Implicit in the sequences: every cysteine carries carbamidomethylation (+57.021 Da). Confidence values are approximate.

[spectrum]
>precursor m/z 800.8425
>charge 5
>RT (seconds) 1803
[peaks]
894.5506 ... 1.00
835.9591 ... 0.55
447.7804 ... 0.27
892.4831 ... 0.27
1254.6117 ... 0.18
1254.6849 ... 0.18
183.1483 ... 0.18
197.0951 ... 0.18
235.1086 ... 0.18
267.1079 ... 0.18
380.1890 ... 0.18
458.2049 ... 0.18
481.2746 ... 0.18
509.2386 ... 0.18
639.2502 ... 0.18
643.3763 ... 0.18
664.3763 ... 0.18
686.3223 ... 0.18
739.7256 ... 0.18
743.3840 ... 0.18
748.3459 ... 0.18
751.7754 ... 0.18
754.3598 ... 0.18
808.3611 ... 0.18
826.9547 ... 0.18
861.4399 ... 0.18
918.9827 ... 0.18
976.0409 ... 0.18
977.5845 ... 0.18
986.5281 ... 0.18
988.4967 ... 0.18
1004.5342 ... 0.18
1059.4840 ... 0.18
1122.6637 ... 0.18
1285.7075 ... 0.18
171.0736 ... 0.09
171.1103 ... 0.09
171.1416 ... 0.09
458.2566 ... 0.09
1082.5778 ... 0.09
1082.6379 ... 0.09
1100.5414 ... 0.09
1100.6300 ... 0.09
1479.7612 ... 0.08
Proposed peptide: EHIELGSLPHHFDKPVPLAVIGGTGLYDLPNLKPVAR, high
Chemical formula: C185H291N49O50; Theoretical neutral mass: 3999.1734 Da; Error: +0.7 ppm; Bonds covered: 9 of 36; Stretches of unproven order: E1-H2, L5-V16, P17-V20, G22-L26, D28-L29, P30-R37
Fragment ions: 894.55 [y8], 447.78 [y8 2+], 1122.66 [y10], 1285.71 [y11], 643.38 [y11 2+], 835.96 [y16 2+], 1082.64 [y21 2+], 267.11 [b2], 380.19 [b3], 509.24 [b4], 918.98 [b16 2+], 739.73 [b20 3+], 826.95 [y16-H2O 2+], 861.44 [b8-H2O]

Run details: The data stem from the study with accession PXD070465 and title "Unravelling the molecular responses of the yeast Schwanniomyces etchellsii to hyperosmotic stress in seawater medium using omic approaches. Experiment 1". The sample: organism: Schwanniomyces etchellsii; strain: CECT 11406; material: yeast cells. Digested with trypsin. Measured on TripleTOF 6600+.